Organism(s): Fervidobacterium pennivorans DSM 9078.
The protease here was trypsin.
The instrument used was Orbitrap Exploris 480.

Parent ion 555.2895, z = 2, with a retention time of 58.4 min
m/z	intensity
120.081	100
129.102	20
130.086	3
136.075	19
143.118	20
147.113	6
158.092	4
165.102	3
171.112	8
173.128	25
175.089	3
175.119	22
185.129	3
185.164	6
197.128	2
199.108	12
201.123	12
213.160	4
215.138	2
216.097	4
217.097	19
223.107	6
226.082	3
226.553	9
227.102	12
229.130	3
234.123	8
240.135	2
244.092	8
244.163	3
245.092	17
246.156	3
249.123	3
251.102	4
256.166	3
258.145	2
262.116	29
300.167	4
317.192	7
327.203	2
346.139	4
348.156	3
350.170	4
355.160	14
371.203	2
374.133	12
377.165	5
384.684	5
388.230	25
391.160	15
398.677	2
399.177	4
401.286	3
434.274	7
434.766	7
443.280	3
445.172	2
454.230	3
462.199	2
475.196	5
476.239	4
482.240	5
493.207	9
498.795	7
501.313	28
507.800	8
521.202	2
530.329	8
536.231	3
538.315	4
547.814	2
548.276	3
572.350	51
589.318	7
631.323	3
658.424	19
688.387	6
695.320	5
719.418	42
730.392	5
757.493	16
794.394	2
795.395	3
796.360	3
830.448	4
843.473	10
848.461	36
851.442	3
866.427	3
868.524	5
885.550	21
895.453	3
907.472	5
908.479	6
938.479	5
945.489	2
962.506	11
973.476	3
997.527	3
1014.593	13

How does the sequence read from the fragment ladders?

From precursor m/z 555.2895 and charge 2+, the neutral mass comes to 1108.564 Da.

Stepping through the y ions from the C-terminus, beginning from water plus a proton (19.018):
y1 175.119: +156.101 = R
y2 246.156: +71.037 = A
y3 317.192: +71.036 = A
y4 388.230: +71.038 = A
y5 501.313: +113.083 = L/I
y6 572.350: +71.037 = A
y7 719.418: +147.068 = F
y8 848.461: +129.043 = a mass that would fit E
y9 962.506: +114.045 = N
Step from the final y ion to the whole peptide (MH+): 147.07 = F

The b ions, taken from the N-terminus, build up from a proton (1.007):
b2 262.116: +261.109 = a gap consistent with F + N
b3 391.160: +129.044 = a mass that would fit E

So far the sequence reads FN[129.044 Da]FALAAAR, with masses in place of the unread parts. L stands for leucine or isoleucine, which have the same mass.

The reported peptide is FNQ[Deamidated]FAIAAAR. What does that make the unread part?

129.044 Da is Q[Deamidated], whose residues add up to 129.043.
Total: 1108.567 Da calculated, 1108.564 Da from the precursor.

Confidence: 99%
Identified fragments:
120.081,imm F
158.092,y1-NH3+
175.119,y1+
185.129,internal AI
216.097,internal NQ[Deamidated]-CO
229.130,y2-NH3+
234.123,a2+
244.092,internal NQ[Deamidated]
245.092,b2-NH3+
246.156,y2+
256.166,internal AIA
262.116,b2+
300.167,y3-NH3+
317.192,y3+
327.203,internal AIAA
348.156,internal Q[Deamidated]FA
371.203,y4-NH3+
374.133,b3-NH3+
388.230,y4+
391.160,b3+
462.199,internal NQ[Deamidated]FA
501.313,y5+
521.202,b4-NH3+
572.350,y6+
719.418,y7+
848.461,y8+
962.506,y9+